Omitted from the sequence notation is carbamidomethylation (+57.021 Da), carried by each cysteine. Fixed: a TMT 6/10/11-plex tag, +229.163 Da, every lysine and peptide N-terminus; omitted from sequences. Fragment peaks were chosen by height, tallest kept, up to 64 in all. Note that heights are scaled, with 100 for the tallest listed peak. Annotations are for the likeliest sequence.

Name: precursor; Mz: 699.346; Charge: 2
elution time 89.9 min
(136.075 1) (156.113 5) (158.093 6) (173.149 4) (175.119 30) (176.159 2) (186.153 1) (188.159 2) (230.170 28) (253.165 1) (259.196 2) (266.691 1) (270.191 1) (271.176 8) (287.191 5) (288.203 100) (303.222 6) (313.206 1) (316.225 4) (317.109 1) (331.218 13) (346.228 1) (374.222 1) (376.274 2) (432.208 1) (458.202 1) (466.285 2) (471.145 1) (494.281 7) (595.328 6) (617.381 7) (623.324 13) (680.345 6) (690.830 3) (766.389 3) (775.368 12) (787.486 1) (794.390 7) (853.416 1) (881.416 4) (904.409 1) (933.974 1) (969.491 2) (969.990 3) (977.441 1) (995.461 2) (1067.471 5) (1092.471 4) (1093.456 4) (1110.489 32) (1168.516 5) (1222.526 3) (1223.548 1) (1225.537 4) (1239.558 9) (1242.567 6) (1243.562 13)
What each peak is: y1 (175.12), y2 (288.20), y7 (775.37), y8 (904.41), y9 (1067.47), b1 (331.22), b2 (494.28), b3 (623.32), b4 (680.35), b5 (794.39), b6 (881.42), b7 (995.46), b8 (1110.49), y1-NH3 (158.09), y2-H2O (270.19), y2-NH3 (271.18), b8-H2O (1092.47), b8-NH3 (1093.46), a1 (303.22), a2 (466.29), a3 (595.33), a5 (766.39), parent-NH3^2 (690.83), int(SND) (317.11), immonium Y (136.08), whole tag (230.17)
What it could be:
1) TYEGNSNDIR [confident]
Modifications: only the fixed ones; Elemental formula: C55[13C]4H93N16[15N]O22; Share of listed intensity explained: 77%; Cleavages seen: 9 of 9; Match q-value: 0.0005; Taxon: Homo sapiens; Specificity: one end was not made by the enzyme; Stretches of unproven order: none

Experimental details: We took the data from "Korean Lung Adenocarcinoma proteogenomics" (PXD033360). Species sampled: Homo sapiens. Conditions of this sample: material: lung tissue; clinical group: never-smoker lung adenocarcinoma without EGFR or ALK alteration; extract: tryptic peptides, high-pH reversed-phase fraction, global proteome; fraction: 12. Digestion was done with trypsin. Instrument = Q Exactive; fragmentation = HCD.